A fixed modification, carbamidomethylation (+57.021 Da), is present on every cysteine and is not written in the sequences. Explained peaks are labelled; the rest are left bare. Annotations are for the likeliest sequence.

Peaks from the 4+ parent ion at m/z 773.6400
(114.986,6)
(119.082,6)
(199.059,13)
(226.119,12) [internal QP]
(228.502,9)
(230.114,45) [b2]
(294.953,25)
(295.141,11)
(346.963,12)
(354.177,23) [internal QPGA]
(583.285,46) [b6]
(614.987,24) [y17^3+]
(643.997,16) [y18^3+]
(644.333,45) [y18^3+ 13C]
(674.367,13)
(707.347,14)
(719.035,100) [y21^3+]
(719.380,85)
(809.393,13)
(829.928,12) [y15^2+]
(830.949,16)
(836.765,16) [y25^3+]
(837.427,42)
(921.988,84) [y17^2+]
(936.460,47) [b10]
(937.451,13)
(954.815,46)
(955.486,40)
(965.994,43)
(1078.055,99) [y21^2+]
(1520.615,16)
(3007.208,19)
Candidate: TQPGAQPGAQPGASPSPSQPPADQSPHTLRK selected as M+1 [55%] / anything else [45%]

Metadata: Sampled organism(s): Homo sapiens. Acquired with HCD fragmentation.